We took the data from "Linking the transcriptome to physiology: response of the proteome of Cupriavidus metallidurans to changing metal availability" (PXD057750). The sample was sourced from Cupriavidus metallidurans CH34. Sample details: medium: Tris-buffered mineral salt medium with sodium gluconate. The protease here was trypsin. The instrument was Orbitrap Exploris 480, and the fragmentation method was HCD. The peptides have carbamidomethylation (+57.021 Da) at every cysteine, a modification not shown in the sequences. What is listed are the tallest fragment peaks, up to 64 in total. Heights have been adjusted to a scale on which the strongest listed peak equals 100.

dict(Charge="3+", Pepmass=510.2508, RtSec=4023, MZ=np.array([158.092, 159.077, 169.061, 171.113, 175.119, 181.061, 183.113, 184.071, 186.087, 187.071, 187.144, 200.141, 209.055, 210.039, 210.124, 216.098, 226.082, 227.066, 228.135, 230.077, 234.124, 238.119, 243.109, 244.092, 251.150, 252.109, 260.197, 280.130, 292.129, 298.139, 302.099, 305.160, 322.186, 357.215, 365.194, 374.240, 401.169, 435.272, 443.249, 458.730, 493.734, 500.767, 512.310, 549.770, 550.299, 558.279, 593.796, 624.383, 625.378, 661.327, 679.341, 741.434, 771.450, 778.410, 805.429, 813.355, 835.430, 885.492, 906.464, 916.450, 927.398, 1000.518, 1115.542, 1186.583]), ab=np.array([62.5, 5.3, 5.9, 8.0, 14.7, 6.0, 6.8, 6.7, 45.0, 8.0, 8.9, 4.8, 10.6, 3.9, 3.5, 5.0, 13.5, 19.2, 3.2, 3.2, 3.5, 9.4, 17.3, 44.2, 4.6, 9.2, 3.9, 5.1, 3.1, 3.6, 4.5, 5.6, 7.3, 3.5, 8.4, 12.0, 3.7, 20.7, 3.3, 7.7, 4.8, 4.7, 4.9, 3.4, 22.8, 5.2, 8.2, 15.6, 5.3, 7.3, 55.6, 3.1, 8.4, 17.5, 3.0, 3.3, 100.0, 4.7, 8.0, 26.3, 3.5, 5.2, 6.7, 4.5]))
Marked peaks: 260.197 is y2 +IK, 374.240 is y3 +N, 624.383 is y5 +LH, 771.450 is y6 +F, 885.492 is y7 +N, 443.249 is y7^2, 1000.518 is y8 +D, 500.767 is y8^2, 1115.542 is y9 +D, 558.279 is y9^2, 1186.583 is y10 +A, 593.796 is y10^2, 244.092 is b2 +DQ, 357.215 is y3-17, 549.770 is y9-17^2, 226.082 is b2-18, 227.066 is b2-17, 216.098 is a2, 302.099 is int(ADD), 365.194 is int(LHN), 401.169 is int(VADD)
Putative peptide: DQVADDNFLHNIK (prob. 99%)
Modified residues: none
Formula: C66H101N19O23
Calculated monoisotopic mass: 1527.7318 Da
Precursor error: -0.8 ppm
Explained intensity: 25%
Backbone bonds with an ion: 9 of 12
Source protein: Uncharacterized ABC-type transport system, periplasmic component/surface lipoprotein (Rmet_0794, Q1LQ96)
Residues the ladder does not order: D1-Q2, L9-H10, I12-K13
Probable co-eluting peptide: NAGVEDIFR (2+, m/z 510.76): 175.119 is y1, 186.087 is b2, 243.109 is b3, 322.186 is y2, 435.272 is y3, 550.299 is y4, 679.341 is y5, 778.410 is y6, 835.430 is y7, 906.464 is y8